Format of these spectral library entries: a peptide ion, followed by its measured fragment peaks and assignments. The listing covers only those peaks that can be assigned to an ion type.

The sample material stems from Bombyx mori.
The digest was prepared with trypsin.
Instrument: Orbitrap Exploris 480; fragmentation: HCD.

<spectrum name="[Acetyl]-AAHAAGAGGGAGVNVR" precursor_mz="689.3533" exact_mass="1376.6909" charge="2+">
<mass_to_charge>157.097 167.082 175.120 181.109 209.104 280.141 294.156 304.141 322.152 365.194 375.179 393.189 464.227 521.247 544.320 592.287 597.312 632.831 672.387 680.353 729.404 786.424 857.460 914.484 985.520 1056.558 1193.617</mass_to_charge>
<h>48 235 173 64 219 85 45 189 646 65 141 398 176 124 36 56 248 39 53 109 87 372 191 792 999 810 161</h>
<ann>"a2" "b2-18" "y1" "int. AH-28" "int. AH" "int. AHA" "a3" "b3-18" "b3" "a4" "b4-18" "b4" "b5" "b6" "y5" "b7" "y14(2+)" "y15(2+)" "y7" "prec-18(2+)" "y8" "y9" "y10" "y11" "y12" "y13" "y14"</ann>
</spectrum>
Confidence: 0.85